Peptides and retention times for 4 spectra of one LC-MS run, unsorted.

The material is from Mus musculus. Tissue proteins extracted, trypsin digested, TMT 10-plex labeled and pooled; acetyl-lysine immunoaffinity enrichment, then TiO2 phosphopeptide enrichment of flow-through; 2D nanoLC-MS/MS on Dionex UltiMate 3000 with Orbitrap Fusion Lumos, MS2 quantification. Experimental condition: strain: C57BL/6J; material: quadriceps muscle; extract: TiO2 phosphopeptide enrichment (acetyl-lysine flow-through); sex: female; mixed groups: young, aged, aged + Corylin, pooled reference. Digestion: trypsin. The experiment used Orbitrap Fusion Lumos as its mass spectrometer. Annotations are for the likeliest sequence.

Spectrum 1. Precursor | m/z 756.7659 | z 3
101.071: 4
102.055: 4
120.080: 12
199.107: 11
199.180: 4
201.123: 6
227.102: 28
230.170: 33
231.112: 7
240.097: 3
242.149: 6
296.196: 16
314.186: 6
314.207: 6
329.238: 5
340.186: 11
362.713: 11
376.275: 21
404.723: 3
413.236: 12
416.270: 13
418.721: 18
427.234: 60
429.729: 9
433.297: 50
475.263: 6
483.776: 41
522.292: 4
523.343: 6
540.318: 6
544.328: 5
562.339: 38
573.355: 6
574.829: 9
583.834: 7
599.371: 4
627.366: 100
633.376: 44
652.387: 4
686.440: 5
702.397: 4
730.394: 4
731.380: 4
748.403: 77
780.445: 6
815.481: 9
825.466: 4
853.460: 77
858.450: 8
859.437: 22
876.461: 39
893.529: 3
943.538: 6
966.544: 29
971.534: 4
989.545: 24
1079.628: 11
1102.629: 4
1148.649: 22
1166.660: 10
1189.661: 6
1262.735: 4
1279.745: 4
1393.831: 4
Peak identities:
* 376.275 = y1
* 433.297 = y2
* 562.339 = y3
* 633.376 = y4
* 748.403 = y5
* 876.461 = y6
* 989.545 = y7
* 1102.629 = y8
* 1189.661 = y9
* 329.238 = b1
* 416.270 = b2
* 627.366 = b4
* 853.460 = b6
* 966.544 = b7
* 1079.628 = b8
* 1166.660 = b9
* 1279.745 = b10
* 544.328 = y3-H2O
* 730.394 = y5-H2O
* 731.380 = y5-NH3
* 858.450 = y6-H2O
* 859.437 = y6-NH3
* 429.729 = y6-H2O^2
* 971.534 = y7-H2O
* 1148.649 = b9-H2O
* 599.371 = a4
* 825.466 = a6
* 199.107 = internal-PE-CO
* 201.123 = internal-LS
* 227.102 = internal-PE
* 242.149 = internal-LQ
* 296.196 = internal-LLS-H2O
* 314.207 = internal-LLS
* 340.186 = internal-PEL
* 101.071 = Imm-Q
* 102.055 = Imm-E
* 230.170 = intact tag
Putative peptide: (+229.16)-VSPNPELLSLLQN(+0.98)AEGK(+229.16) (prob. 99%)
RT (min): 74.3

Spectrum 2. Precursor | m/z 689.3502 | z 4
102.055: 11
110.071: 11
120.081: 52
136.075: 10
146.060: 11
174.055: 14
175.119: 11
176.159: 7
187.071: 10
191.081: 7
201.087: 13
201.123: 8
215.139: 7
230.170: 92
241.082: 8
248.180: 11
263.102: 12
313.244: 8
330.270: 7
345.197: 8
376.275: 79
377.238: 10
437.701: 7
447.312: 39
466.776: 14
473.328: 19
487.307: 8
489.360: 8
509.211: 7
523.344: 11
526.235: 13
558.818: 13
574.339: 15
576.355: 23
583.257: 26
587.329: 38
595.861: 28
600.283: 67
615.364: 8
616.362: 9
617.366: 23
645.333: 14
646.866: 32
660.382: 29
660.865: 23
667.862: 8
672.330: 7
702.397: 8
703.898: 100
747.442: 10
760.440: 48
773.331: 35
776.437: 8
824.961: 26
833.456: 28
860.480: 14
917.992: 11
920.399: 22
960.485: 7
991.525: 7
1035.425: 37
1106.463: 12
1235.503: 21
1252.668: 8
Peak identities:
* 376.275 = y1
* 447.312 = y2
* 576.355 = y3
* 776.437 = y5
* 833.456 = y6
* 595.861 = y7^2
* 660.382 = y8^2
* 703.898 = y9^2
* 760.440 = y10^2
* 824.961 = y11^2
* 860.480 = y12^2
* 917.992 = y13^2
* 991.525 = y14^2
* 377.238 = b1
* 526.235 = b2
* 583.257 = b3
* 773.331 = b4
* 920.399 = b5
* 1035.425 = b6
* 1106.463 = b7
* 1235.503 = b8
* 187.071 = internal-DA
* 201.087 = internal-AE
* 201.123 = internal-LS
* 263.102 = internal-FD
* 487.307 = internal-EK(+229.16)
* 574.339 = internal-SEK(+229.16)
* 615.364 = internal-EK(+229.16)GA
* 102.055 = Imm-E
* 120.081 = Imm-F
* 230.170 = intact tag
Putative peptide: (+229.16)-FC(+45.99)GW(+3.99)FDAELSEK(+229.16)GAEEAK(+229.16) (prob. 90%)
RT (min): 78.2

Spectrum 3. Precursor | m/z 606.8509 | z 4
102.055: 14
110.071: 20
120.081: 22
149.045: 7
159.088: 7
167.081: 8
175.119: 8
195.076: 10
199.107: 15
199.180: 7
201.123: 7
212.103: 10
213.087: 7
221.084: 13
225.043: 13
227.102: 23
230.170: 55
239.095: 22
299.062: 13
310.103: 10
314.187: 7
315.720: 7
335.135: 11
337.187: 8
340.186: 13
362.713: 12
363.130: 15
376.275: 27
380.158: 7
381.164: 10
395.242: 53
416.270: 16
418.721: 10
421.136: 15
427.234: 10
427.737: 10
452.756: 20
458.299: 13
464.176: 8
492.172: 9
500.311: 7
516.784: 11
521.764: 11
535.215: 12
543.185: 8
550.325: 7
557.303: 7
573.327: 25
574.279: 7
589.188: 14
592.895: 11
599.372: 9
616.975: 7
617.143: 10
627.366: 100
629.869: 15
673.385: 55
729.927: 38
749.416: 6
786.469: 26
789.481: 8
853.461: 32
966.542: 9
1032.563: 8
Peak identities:
* 175.119 = y1
* 789.481 = y5
* 395.242 = y5^2
* 452.756 = y6^2
* 1032.563 = y7
* 516.784 = y7^2
* 573.327 = y8^2
* 629.869 = y9^2
* 673.385 = y10^2
* 729.927 = y11^2
* 786.469 = y12^2
* 416.270 = b2
* 627.366 = b4
* 853.461 = b6
* 966.542 = b7
* 599.372 = a4
* 199.107 = internal-PE-CO
* 201.123 = internal-LS
* 212.103 = internal-PN
* 227.102 = internal-PE
* 340.186 = internal-PEL
* 102.055 = Imm-E
* 230.170 = intact tag
Putative peptide: (+229.16)-VSPNPELLSLLQN(+0.98)AEGK(+229.16)R (prob. 95%)
RT (min): 70.2

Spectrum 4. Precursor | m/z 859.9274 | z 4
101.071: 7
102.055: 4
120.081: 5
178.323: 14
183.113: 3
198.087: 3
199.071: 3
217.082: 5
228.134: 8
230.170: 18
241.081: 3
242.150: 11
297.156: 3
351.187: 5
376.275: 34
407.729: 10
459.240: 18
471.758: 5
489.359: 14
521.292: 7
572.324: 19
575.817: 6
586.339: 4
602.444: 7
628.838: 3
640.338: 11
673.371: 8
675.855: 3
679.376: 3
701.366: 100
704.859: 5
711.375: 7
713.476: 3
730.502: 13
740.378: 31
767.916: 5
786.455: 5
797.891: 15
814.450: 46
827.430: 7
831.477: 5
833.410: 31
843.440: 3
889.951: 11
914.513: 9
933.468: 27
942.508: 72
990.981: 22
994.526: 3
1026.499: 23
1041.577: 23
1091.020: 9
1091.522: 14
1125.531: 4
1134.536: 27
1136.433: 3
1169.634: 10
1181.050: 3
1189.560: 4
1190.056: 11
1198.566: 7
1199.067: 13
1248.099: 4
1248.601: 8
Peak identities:
* 376.275 = y1
* 489.359 = y2
* 602.444 = y3
* 730.502 = y4
* 994.526 = y6
* 575.817 = y7^2
* 640.338 = y8^2
* 704.859 = y9^2
* 740.378 = y10^2
* 797.891 = y11^2
* 833.410 = y12^2
* 889.951 = y13^2
* 933.468 = y14^2
* 990.981 = y15^2
* 1026.499 = y16^2
* 1091.020 = y17^2
* 1134.536 = y18^2
* 1198.566 = y19^2
* 1248.099 = y20^2
* 459.240 = b2
* 572.324 = b3
* 701.366 = b4
* 814.450 = b5
* 942.508 = b6
* 1041.577 = b7
* 1169.634 = b8
* 713.476 = y4-NH3
* 1125.531 = y18-H2O^2
* 1189.560 = y19-H2O^2
* 1190.056 = y19-NH3^2
* 673.371 = a4
* 786.455 = a5
* 914.513 = a6
* 199.071 = internal-SE-H2O
* 217.082 = internal-SE
* 228.134 = internal-QV
* 242.150 = internal-LQ
* 101.071 = Imm-Q
* 102.055 = Imm-E
* 230.170 = intact tag
* 1091.522 = y17^2+i
* 1199.067 = y19^2+i
* 1248.601 = y20^2+i
Putative peptide: (+229.16)-NDLQ(+0.98)LQVQSEADSLADAEERC(+45.99)DQLIK(+229.16) (prob. 99%)
RT (min): 82.7